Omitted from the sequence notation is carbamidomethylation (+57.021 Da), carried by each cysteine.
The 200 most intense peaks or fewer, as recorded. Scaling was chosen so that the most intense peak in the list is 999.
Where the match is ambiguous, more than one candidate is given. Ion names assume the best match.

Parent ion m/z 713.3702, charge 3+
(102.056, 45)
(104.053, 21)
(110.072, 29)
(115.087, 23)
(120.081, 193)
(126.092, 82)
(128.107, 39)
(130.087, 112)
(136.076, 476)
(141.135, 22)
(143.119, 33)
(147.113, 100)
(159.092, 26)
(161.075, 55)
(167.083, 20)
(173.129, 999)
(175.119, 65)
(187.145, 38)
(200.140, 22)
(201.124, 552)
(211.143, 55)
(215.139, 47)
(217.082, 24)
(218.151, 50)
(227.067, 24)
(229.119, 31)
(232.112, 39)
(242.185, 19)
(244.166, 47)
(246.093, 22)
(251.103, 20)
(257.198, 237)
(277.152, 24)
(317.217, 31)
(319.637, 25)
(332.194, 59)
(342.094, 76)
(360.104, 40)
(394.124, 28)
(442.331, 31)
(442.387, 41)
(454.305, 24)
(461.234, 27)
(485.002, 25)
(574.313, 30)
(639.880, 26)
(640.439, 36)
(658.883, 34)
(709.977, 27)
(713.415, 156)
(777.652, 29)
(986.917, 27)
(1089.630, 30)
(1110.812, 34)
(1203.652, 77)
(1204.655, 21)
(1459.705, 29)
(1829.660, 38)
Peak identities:
- 102.056: imm(E)
- 130.087: y1-17
- 136.076: imm(Y)
- 147.113: y1
- 173.129: a2
- 187.145: internal TL-28
- 200.140: y2-18
- 201.124: b2
- 215.139: internal TL
- 217.082: internal DT
- 218.151: y2
- 229.119: internal VE
- 332.194: y3
- 342.094: internal EDD-18
- 360.104: internal EDD
- 394.124: internal DDY
- 461.234: y4
- 574.313: y5
- 658.883: y12^2+
- 1203.652: y11
- 1204.655: y11 isotope
Possible identities:
- SLVEDDYLDTAKTLLENAK (0.90)
Modified residues: none
Calculated monoisotopic mass: 2137.0790 Da
Precursor error: +4.5 ppm
Backbone bonds with an ion: 8 of 18
Observed mass: 2137.089 Da

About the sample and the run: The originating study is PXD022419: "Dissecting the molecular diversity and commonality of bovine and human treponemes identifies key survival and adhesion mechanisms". The sample: material: cell pellet. Protease for the digest: trypsin. MS used: Q Exactive.